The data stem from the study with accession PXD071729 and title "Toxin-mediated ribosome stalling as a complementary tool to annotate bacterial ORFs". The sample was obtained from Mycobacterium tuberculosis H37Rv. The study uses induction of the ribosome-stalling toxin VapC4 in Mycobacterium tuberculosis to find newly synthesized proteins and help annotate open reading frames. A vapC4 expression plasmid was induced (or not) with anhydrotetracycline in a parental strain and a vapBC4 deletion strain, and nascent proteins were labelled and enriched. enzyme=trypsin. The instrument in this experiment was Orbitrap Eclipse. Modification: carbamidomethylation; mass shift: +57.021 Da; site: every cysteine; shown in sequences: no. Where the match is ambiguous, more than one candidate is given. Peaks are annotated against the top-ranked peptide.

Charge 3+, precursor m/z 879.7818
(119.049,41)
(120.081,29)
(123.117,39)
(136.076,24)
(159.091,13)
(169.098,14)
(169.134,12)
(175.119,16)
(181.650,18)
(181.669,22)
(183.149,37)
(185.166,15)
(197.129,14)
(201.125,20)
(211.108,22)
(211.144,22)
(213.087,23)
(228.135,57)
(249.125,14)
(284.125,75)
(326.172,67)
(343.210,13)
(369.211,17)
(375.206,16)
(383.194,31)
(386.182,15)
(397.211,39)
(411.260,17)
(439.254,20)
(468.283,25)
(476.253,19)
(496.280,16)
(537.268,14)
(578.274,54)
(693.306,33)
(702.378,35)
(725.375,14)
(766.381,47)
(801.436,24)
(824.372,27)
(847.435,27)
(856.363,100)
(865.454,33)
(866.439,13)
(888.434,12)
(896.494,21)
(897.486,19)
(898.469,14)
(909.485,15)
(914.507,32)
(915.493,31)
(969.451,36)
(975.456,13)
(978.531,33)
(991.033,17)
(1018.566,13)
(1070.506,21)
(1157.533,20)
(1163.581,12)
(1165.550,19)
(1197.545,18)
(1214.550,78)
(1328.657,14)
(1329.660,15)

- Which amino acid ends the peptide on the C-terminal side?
  R, arginine.

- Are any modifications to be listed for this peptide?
  No, there is none to report.

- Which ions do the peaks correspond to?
  - 175.12: y1 +R
- 578.27: y5
- 693.31: y6 +D
- 856.36: y7 +Y
- 969.45: y8 +I
- 1070.51: y9 +T
- 1157.53: y10 +S
- 1214.55: y11 +G
- 228.14: b2 +VQ
- 375.21: b3 +F
- 476.25: b4 +T
- 914.51: b8
- 1197.55: y11-NH3
- 211.11: b2-NH3
- 896.49: b8-H2O
- 897.49: b8-NH3
- 284.13: internal-PAD
- 326.17: internal-PDL
- 397.21: internal-LPAD
- 439.25: internal-PDLL
- 120.08: F immonium
- 136.08: Y immonium

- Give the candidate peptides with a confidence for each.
  1. VQFTPDLLPADLLGSTIYDMQSGR - confident

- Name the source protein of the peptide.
  Probable methanol dehydrogenase transcriptional regulatory protein MoxR3 (moxR3, O53314), residues 71 to 94.